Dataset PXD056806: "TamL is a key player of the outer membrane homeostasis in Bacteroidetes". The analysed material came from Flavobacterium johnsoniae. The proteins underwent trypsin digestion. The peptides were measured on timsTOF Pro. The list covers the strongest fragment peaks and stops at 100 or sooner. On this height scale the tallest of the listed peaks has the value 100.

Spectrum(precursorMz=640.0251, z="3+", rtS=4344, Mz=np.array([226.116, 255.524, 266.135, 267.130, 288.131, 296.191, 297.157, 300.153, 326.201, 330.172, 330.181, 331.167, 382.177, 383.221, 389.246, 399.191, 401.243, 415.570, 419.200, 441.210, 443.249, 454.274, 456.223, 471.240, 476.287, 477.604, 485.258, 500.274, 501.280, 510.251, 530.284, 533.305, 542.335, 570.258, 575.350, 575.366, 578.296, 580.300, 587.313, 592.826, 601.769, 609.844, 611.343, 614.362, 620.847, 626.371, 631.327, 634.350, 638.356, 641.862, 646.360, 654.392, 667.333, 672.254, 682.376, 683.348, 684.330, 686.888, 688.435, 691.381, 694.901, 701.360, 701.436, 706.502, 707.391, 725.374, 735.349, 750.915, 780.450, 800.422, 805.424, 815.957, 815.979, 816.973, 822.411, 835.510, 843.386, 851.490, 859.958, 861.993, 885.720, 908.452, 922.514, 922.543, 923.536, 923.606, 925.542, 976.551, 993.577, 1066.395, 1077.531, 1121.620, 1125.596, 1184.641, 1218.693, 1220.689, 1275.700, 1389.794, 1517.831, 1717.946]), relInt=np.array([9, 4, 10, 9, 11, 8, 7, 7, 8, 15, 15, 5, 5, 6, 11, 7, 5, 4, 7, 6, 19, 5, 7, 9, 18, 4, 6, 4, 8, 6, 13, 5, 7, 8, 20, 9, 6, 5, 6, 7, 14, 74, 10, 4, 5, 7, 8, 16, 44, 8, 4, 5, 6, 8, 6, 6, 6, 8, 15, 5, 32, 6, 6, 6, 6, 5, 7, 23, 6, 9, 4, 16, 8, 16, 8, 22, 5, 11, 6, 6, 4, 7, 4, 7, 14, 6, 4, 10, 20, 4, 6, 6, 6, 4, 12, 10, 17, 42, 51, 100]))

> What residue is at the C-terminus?
That is lysine (K).

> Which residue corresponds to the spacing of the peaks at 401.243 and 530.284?
Gap of 129.041 observed, consistent with residue mass 129.043 for glutamate (E).

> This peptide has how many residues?
It has 18 residues.

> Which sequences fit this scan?
SLSLELGPQASFLVSNKK
Posterior probability: 0.99
Not ruled out: none

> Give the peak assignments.
y16 = 1717.946, y11++ = 609.844, y14 = 1517.831, y12++ = 638.356, y13++ = 694.901, y14-NH3++ = 750.915, y7 = 835.510, y5 = 575.350, y9 = 993.577, internal LSLE = 443.249, y4 = 476.287, y12 = 1275.700, y15++ = 815.957, precursor-NH3+++ = 634.350, y6 = 688.435, b5 = 530.284, y11 = 1218.693, y3 = 389.246, y9-NH3 = 976.551, internal PQ = 226.116, y8 = 922.543, internal ELG = 300.153, internal PQA = 297.157, b4-H2O = 383.221, y10 = 1121.620, b7-H2O = 682.376, b4 = 401.243

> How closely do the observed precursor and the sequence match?
That is an error of -1.9 ppm, since the calculated m/z is 640.0263.

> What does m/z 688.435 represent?
The ion y6 gives the peak at m/z 688.435; it corresponds to the last 6 residues (LVSNKK), charge 1+.

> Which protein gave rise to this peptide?
Outer membrane protein beta-barrel domain-containing protein (BKM63_02010, A0A1J7CR09), residues 111 to 128.